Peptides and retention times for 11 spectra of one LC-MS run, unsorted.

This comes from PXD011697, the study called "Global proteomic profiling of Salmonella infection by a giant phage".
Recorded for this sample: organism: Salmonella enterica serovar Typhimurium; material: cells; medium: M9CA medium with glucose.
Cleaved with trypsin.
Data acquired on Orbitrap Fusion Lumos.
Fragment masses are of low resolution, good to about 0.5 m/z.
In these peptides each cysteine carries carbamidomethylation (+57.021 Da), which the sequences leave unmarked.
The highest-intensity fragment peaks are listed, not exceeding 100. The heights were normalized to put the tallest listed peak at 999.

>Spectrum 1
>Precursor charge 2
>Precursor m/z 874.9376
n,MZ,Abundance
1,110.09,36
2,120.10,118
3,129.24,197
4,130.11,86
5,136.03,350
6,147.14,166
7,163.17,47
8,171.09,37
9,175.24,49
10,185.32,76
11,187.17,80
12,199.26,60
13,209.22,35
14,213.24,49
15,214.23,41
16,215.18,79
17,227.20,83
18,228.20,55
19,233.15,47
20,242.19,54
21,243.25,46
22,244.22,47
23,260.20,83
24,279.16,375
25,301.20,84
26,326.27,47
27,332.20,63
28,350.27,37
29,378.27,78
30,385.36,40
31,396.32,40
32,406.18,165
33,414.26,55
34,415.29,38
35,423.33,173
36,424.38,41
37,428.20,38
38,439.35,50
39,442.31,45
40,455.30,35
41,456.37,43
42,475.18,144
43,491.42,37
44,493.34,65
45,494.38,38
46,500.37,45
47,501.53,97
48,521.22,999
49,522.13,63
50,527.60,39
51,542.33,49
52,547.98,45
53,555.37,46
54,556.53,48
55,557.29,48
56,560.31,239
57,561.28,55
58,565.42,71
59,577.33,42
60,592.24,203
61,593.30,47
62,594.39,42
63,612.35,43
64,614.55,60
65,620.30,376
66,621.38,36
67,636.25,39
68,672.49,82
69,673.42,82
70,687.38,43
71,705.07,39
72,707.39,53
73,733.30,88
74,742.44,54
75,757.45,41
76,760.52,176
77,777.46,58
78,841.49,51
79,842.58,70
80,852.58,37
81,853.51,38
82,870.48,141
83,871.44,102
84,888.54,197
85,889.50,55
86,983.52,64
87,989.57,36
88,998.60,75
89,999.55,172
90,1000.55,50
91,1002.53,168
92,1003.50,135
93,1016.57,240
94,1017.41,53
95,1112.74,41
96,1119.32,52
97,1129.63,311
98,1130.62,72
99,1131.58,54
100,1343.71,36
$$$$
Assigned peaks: b4 at 521.22; b5 at 620.30; imm Y at 136.03; y9 at 1129.63; y8 at 1016.57; y4 at 560.31; a5 at 592.24; y7 at 888.54; y1-H2O at 129.24; y6 at 760.52; y3 at 423.33; y8-NH3 at 999.55; y1 at 147.14; b3 at 406.18; y7-H2O at 870.48; b6 at 733.30; y2 at 260.20; y5 at 673.42; y11²⁺ at 672.49; a2 at 215.18; a3 at 378.27; y8-H2O at 998.60; y9 13C at 1130.62; b4 13C at 522.13; y7 13C at 889.50; y4 13C at 561.28; y2-H2O at 242.19; y6-H2O at 742.44; y8 13C at 1017.41; y8-NH3 13C at 1000.55; y4-H2O at 542.33; y9-NH3 at 1112.74; y3 13C at 424.38; b8 at 989.57; y11 at 1343.71; b5 13C at 621.38; imm H at 110.09
Possible identities:
#1 [Gln->pyro-Glu]-QMYDVLQQSIHYLK | 0.99
Eluted at 92.3 min

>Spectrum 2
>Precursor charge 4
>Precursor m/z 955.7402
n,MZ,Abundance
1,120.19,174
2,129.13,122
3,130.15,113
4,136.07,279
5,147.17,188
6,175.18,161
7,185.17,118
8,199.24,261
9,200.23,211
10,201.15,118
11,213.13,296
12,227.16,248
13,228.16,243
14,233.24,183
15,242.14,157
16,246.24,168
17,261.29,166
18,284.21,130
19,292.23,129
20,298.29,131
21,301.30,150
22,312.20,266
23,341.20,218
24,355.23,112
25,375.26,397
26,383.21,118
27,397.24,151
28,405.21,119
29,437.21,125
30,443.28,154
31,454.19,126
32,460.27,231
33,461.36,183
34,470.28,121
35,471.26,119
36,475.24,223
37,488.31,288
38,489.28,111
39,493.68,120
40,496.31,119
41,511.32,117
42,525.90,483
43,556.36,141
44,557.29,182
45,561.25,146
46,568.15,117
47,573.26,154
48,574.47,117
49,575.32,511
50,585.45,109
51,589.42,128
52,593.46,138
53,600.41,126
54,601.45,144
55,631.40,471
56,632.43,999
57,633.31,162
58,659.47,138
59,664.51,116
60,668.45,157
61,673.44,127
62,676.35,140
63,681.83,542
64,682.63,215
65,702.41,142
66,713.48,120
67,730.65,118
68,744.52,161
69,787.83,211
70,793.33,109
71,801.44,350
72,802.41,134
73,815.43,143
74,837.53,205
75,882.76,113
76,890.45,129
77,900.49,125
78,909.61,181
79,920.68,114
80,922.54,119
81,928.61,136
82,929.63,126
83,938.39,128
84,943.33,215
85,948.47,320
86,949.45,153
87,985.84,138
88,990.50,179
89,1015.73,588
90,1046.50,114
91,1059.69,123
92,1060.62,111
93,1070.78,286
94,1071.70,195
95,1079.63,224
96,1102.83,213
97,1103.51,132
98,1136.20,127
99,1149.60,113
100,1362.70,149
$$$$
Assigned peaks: b11²⁺ at 632.43; b12²⁺ at 681.83; b10²⁺ at 575.32; b9²⁺ at 525.90; y6 at 631.40; y8 at 801.44; y9 at 948.47; imm Y at 136.07; b5²⁺ at 312.20; y4 at 475.24; b14²⁺ at 787.83; b15²⁺ at 837.53; y1 at 147.17; imm F at 120.19; y2 at 246.24; y7 at 744.52; y9 13C at 949.45; b7²⁺ at 397.24; b2 at 301.30; b12 at 1362.70; b6-H2O at 676.35; y8 13C at 802.41; y1-H2O at 129.13; b8 at 922.54; b10 at 1149.60; b7 at 793.33
Possible identities:
#1 YHQGHAVEQVNVPDVPSLYQLLQQQFGLGVNDVK | 0.99
Eluted at 109.5 min

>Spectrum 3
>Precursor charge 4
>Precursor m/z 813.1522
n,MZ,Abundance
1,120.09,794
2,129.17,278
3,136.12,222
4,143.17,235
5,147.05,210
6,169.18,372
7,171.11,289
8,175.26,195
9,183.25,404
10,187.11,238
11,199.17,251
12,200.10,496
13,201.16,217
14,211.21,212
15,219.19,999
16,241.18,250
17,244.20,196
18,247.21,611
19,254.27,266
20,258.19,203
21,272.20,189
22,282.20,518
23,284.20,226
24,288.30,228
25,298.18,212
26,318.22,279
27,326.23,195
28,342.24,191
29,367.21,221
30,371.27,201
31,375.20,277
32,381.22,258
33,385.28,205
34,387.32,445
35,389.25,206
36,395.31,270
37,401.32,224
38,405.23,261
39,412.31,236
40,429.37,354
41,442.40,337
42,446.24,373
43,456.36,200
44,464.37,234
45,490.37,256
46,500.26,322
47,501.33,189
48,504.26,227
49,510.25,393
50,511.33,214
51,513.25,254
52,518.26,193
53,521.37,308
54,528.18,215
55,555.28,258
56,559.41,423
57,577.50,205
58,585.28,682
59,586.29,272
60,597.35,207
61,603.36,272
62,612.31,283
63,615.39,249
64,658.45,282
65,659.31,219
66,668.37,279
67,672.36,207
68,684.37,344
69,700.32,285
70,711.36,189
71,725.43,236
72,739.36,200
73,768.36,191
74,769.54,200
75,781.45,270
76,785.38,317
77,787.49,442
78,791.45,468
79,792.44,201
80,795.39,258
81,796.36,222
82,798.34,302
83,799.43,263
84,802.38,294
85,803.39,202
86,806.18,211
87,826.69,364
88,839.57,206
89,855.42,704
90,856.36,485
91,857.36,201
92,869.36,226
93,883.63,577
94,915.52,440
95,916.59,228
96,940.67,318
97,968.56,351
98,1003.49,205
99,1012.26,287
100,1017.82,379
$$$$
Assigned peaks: a2 at 219.19; imm F at 120.09; y8 at 855.42; y5 at 585.28; b2 at 247.21; y16²⁺ at 883.63; y8 13C at 856.36; b15-H2O²⁺ at 791.45; y9 at 968.56; y6 at 684.37; b5-H2O at 500.26; y7 at 798.34; y18²⁺ at 1012.26; a7 at 658.45; b3 at 318.22; b7-H2O at 668.37; y1-H2O at 129.17; y5 13C at 586.29; b8-H2O or y7-NH3 at 781.45; b4 at 405.23; y3 at 381.22; a5 at 490.37; b6 at 615.39; y4 at 528.18; y1 at 147.05; b6-H2O at 597.35; b5 at 518.26
Possible identities:
#1 FVASLPALIDSIEQDGHTCNLIGNVGFM[Oxidation]SK | 0.99
Eluted at 111.4 min

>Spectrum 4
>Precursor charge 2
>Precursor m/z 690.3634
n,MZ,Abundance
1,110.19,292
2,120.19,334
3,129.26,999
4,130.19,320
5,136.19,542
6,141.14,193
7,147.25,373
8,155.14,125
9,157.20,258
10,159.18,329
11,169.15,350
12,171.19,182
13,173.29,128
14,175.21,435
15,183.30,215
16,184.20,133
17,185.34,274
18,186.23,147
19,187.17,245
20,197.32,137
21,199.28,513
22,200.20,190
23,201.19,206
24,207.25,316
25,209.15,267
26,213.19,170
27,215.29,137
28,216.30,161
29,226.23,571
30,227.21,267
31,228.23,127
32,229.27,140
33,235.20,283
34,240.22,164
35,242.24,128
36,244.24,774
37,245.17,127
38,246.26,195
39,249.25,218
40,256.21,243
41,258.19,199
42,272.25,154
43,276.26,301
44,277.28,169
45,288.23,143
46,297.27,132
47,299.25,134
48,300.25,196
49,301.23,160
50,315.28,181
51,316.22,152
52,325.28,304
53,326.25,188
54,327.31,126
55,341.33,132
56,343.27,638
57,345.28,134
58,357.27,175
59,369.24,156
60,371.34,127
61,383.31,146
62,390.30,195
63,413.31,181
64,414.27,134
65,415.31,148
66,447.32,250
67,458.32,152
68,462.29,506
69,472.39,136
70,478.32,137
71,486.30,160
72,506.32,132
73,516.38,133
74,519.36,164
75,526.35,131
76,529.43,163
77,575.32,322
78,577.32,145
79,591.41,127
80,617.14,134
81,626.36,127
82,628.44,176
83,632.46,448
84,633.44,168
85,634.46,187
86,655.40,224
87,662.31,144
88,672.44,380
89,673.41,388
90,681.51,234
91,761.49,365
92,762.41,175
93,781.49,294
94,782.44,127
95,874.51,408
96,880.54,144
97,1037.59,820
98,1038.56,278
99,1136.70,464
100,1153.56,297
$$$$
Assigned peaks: y1-H2O at 129.26; y8 at 1037.59; b2 at 244.24; b3 at 343.27; b2-H2O at 226.23; imm Y at 136.19; y3 at 462.29; y9 at 1136.70; y5 at 632.46; y7 at 874.51; y1 at 147.25; y6 at 761.49; imm W at 159.18; y4 at 575.32; b3-H2O at 325.28; y2 at 276.26; y8 13C at 1038.56; parent-H2O²⁺ at 681.51; y2-H2O at 258.19; a3 at 315.28; y6 13C at 762.41; y5 13C at 633.44; y8²⁺ at 519.36; a2 at 216.30; a4 at 478.32; b4 at 506.32
Possible identities:
#1 DKVYLEGLWEK | 0.99
Eluted at 68.0 min

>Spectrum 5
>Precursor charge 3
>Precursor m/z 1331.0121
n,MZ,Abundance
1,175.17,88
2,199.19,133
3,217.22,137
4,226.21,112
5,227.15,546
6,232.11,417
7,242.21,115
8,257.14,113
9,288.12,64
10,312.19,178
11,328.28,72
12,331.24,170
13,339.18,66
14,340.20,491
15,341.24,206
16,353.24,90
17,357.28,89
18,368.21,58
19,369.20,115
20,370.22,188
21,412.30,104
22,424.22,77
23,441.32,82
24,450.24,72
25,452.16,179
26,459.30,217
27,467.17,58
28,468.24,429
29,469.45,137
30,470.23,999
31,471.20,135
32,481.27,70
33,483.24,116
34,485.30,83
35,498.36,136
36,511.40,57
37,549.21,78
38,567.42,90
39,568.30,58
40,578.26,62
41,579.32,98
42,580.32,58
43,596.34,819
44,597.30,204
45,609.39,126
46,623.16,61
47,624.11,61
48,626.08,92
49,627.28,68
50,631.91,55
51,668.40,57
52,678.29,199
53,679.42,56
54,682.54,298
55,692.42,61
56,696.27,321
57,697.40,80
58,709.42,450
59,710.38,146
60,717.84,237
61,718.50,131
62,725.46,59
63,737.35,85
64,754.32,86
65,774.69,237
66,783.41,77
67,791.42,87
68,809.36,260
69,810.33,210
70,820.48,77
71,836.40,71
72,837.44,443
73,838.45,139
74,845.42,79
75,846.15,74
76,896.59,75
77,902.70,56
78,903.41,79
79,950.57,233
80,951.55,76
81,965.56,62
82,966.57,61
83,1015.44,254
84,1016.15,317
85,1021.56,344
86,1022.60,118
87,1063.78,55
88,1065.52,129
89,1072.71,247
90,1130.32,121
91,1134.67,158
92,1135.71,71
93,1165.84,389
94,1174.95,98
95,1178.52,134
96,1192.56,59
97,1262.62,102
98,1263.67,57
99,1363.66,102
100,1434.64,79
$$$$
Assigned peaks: b5 at 470.23; y5 at 596.34; y6 at 709.42; y7 at 837.44; y2 at 232.11; y22²⁺ at 1165.84; y9 at 1021.56; b7 at 696.27; y12²⁺ at 682.54; b8 at 809.36; y19²⁺ at 1015.44; y20²⁺ at 1072.71; y14²⁺ at 774.69; y13²⁺ or b13²⁺ at 717.84; y8 at 950.57; y4 at 459.30; y5 13C at 597.30; b7-H2O at 678.29; b5-H2O at 452.16; y3 at 331.24; y10 at 1134.67; y6 13C at 710.38; y7 13C at 838.45; b5 13C at 471.20; b11 at 1178.52; b10 at 1065.52; y21²⁺ at 1130.32; y9 13C at 1022.60; b4 at 369.20; a3 at 226.21; y11 at 1262.62; y12 at 1363.66; y5-NH3 at 579.32; y32³⁺ at 1174.95; y1 at 175.17; b8-H2O at 791.42; y4-H2O at 441.32; b7 13C at 697.40; b13 at 1434.64; y16²⁺ at 845.42; b6-H2O at 549.21; y7-NH3 at 820.48; y8 13C at 951.55; y10 13C at 1135.71; y5-H2O at 578.26; y6-NH3 at 692.42; y11 13C at 1263.67; y9²⁺ at 511.40; b7-H2O 13C at 679.42; y11²⁺ at 631.91
Possible identities:
#1 [Gln->pyro-Glu]-QAADTPEIQQLQQQVADNPQDAALATQLALQLHQVGR | 0.99
Eluted at 102.5 min

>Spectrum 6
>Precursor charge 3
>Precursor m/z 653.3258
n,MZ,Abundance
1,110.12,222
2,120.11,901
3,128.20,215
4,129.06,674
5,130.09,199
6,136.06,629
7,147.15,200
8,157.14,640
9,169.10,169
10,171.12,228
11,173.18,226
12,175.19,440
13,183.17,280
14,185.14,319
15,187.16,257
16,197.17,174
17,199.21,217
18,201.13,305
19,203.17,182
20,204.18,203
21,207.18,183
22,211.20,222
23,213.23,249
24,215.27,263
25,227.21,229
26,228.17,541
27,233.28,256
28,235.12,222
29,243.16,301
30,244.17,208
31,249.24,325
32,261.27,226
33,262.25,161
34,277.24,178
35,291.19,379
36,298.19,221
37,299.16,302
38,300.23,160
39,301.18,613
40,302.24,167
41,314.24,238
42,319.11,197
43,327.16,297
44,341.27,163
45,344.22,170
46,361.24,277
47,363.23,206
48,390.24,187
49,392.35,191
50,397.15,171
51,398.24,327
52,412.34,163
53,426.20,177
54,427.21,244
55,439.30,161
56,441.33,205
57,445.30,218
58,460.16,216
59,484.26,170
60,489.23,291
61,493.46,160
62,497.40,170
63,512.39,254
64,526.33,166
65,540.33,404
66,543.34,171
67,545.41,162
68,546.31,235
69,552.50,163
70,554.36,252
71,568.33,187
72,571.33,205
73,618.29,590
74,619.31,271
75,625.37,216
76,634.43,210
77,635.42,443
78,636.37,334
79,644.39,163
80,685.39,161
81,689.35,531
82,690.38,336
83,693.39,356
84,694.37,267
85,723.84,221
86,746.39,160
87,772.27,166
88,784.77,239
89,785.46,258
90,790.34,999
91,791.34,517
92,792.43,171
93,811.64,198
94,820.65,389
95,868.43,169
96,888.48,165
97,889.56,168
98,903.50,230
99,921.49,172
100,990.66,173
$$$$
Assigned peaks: y6 at 790.34; a2 at 129.06; b2 at 157.14; imm Y at 136.06; y4 at 618.29; b3 at 228.17; y5 at 689.35; y6 13C at 791.34; b12²⁺ at 635.42; y1 at 175.19; y3 at 489.23; y2 at 361.24; y4 13C at 619.31; b5 at 554.36; y9²⁺ at 546.31; y7 at 903.50; a4 at 363.23; y2-NH3 at 344.22; a5 at 526.33
Possible identities:
#1 GVAYYIEASTLTAEQWR | 0.99
Eluted at 103.2 min

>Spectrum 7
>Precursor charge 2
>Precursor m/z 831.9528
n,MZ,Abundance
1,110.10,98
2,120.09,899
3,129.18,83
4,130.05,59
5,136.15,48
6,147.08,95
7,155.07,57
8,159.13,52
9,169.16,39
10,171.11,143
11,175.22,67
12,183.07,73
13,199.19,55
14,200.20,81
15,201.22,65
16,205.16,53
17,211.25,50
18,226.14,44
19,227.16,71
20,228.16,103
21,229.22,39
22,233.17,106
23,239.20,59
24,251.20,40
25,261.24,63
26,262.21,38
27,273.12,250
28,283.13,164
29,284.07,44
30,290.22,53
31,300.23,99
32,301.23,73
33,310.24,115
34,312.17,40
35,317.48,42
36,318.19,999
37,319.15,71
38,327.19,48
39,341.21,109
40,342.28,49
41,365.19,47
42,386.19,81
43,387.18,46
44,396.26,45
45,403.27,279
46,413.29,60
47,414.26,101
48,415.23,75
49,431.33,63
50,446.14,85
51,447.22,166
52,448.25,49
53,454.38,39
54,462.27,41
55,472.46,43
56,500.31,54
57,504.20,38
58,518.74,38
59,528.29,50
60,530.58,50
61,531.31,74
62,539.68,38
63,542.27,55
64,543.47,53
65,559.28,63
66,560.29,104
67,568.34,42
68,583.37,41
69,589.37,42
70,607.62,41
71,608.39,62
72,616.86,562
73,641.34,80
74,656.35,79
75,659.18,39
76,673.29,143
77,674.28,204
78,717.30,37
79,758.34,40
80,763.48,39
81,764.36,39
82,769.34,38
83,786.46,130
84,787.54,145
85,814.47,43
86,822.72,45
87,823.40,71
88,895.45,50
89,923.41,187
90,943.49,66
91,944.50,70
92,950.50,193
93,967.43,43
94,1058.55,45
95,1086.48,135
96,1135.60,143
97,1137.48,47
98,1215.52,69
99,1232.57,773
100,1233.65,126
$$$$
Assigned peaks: b3 at 318.19; imm F at 120.09; y10 at 1232.57; y10²⁺ at 616.86; a4 at 403.27; y5 at 674.28; y7 at 950.50; y3 at 447.22; y6 at 787.54; y9 at 1135.60; b2 at 171.11; y11²⁺ at 673.29; b10-NH3 at 1086.48; y10 13C at 1233.65; y2 at 310.24; y4 at 560.29; b4-NH3 at 414.26; b3-H2O at 300.23; imm H at 110.10; y1 at 147.08; y1-H2O at 129.18; y5-H2O at 656.35; b4 at 431.33; b4-H2O at 413.29; y4-H2O at 542.27; a5 at 500.31; a3 at 290.22; b5 at 528.29; y3 13C at 448.25; imm Y at 136.15
Possible identities:
#1 IGFLPGQYINLHYK | 0.99
Eluted at 76.2 min

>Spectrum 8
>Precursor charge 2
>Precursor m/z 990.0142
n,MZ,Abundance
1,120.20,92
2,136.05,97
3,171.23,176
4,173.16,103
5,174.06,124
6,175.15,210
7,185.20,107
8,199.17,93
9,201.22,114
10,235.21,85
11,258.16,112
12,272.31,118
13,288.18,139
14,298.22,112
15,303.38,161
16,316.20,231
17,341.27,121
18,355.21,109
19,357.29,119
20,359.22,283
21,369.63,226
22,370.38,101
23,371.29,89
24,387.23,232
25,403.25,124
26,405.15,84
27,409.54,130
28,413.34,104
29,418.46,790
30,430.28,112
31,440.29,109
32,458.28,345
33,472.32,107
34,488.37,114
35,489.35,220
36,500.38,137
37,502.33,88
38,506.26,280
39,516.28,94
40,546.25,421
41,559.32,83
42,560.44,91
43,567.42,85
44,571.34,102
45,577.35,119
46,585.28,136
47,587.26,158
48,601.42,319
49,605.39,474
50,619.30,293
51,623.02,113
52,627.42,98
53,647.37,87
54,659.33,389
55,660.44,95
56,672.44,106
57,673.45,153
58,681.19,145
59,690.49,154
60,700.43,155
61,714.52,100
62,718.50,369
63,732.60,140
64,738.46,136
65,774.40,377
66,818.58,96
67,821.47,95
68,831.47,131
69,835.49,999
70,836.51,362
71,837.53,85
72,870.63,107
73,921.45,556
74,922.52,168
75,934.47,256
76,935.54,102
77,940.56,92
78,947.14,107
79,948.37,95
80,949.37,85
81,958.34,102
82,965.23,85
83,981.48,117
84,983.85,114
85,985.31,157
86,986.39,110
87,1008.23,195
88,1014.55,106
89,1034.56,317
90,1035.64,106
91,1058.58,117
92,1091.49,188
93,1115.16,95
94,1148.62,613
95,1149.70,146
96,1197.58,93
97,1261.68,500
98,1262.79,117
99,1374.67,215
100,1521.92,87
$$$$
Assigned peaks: y10 at 1148.62; y8 at 921.45; y11 at 1261.68; b6 at 605.39; y5 at 546.25; y6 at 659.33; y7 at 774.40; b7 at 718.50; b5 at 458.28; y9 at 1034.56; a4 at 359.22; b4 at 387.23; b3 at 316.20; y4 at 489.35; y12 at 1374.67; y1 at 175.15; y8 13C at 922.52; b6-H2O at 587.26; b7-H2O at 700.43; a7 at 690.49; y10 13C at 1149.70; a3 at 288.18; b8 at 831.47; a6 at 577.35; b10 at 1058.58; y11 13C at 1262.79; b2 at 201.22; b3-H2O at 298.22; a5 at 430.28; b5-H2O at 440.29; y9 13C at 1035.64; a2 at 173.16; y6 13C at 660.44; imm F at 120.20; y17²⁺ at 940.56; y13 at 1521.92
Possible identities:
#1 VTDAAFIINLFDLGGEQR | 0.99
Eluted at 114.2 min

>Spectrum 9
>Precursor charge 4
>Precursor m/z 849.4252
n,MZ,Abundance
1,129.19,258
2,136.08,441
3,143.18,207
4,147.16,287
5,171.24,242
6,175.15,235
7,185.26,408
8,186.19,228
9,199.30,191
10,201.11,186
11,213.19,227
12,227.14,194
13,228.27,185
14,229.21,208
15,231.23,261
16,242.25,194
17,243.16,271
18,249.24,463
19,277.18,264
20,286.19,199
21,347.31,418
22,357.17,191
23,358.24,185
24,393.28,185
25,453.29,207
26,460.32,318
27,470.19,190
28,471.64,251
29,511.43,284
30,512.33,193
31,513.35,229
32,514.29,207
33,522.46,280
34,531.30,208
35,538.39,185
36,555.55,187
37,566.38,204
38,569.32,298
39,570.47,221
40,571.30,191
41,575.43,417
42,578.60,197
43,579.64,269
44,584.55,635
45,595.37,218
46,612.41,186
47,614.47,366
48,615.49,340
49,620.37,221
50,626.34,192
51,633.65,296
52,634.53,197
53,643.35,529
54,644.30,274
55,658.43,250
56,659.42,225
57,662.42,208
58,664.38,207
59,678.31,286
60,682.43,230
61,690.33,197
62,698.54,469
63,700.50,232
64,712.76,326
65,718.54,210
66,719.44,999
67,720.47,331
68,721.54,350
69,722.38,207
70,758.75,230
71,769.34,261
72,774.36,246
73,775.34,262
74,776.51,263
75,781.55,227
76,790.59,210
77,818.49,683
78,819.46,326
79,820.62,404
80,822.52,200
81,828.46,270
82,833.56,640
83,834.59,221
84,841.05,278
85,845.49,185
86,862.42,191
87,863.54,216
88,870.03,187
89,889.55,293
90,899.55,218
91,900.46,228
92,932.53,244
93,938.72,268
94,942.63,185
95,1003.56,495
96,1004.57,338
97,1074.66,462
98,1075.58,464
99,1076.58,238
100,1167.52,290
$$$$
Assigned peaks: y7 at 719.44; y8 at 818.49; b12²⁺ at 584.55; y10 at 1003.56; b14²⁺ at 698.54; y11 at 1074.66; imm Y at 136.08; y3 at 347.31; y17²⁺ at 820.62; y10 13C at 1004.57; y7 13C at 720.47; y8 13C at 819.46; y4 at 460.32; y9 at 889.55; b12 at 1167.52; y1 at 147.16; b8 at 775.34; y1-H2O at 129.19; y5-H2O at 513.35; y19²⁺ at 899.55; y5 at 531.30; y6 at 662.42; b4 at 393.28
Possible identities:
#1 TPGHPEVGYTAGVETTTGPLGQGIANAVGMAIAEK | 0.99
Eluted at 99.2 min

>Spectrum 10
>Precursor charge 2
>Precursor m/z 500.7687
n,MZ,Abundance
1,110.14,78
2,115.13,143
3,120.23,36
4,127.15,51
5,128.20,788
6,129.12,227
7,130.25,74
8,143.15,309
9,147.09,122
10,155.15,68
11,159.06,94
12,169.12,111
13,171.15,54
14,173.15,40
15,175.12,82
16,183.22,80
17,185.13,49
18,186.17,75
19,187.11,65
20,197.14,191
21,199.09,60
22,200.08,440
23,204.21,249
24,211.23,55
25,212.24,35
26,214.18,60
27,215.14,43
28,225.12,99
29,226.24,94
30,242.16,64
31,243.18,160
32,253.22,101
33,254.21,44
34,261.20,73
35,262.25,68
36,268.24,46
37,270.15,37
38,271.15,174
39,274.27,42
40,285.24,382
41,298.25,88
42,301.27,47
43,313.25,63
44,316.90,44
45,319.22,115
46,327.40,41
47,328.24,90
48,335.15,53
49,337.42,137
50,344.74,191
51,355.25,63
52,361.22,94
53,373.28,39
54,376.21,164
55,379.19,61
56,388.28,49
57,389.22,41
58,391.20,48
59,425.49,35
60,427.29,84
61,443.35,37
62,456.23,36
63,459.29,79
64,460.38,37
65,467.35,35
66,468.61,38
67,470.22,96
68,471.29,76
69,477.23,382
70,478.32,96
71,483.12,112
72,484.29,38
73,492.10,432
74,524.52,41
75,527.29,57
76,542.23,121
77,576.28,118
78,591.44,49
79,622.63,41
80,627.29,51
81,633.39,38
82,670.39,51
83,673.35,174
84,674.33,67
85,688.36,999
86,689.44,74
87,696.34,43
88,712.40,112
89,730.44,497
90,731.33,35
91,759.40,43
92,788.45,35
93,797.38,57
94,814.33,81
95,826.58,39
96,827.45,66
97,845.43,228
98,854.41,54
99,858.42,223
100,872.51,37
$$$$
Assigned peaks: y6 at 688.36; b3 at 200.08; a4 at 285.24; b2 at 143.15; y8 at 858.42; y6²⁺ at 344.74; a2 at 115.13; y1 at 147.09; y6 13C at 689.44; b4 at 313.25; b9 at 854.41; y6-H2O at 670.39; y3 at 391.20
Possible identities:
#1 AAGLPVTEDK | 0.99
Eluted at 40.6 min

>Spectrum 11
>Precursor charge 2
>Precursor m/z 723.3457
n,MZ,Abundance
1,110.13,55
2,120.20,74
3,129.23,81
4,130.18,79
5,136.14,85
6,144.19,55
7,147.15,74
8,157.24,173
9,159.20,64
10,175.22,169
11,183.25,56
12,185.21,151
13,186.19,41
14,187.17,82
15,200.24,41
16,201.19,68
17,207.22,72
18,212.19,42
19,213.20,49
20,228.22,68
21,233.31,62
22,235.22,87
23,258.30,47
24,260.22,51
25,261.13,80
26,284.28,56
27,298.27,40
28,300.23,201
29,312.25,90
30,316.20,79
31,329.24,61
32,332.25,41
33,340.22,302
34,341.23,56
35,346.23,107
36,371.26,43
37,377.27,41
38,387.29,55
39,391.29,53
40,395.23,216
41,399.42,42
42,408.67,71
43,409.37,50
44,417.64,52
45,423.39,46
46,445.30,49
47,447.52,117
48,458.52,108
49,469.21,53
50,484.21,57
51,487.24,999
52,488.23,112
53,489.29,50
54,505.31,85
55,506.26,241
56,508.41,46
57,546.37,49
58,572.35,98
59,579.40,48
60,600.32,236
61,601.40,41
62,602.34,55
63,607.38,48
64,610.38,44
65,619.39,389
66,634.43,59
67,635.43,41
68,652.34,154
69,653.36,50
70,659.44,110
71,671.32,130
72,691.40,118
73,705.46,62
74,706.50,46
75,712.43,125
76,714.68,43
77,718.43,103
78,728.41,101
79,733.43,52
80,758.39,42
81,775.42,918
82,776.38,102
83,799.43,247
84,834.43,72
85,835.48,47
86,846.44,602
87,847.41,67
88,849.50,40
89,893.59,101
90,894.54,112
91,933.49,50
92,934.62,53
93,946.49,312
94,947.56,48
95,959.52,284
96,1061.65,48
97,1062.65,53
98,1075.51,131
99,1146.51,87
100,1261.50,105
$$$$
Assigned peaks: b4 at 487.24; y7 at 775.42; y8 at 846.44; y5 at 619.39; b3 at 340.22; y9 at 959.52; a8 at 799.43; y4 at 506.26; b5 at 600.32; y1-H2O at 157.24; y1 at 175.22; b6 at 671.32; y3 at 346.23; y6 at 718.43; y7 13C at 776.38; b7 at 728.41; a5 at 572.35; a3 at 312.25; y8 13C at 847.41; y3-NH3 at 329.24; y5-NH3 at 602.34; b4-H2O at 469.21; y11²⁺ at 610.38; y7-NH3 at 758.39
Possible identities:
#1 [Gln->pyro-Glu]-QDLM[Oxidation]LAGVICGNR | 0.99
Eluted at 77.8 min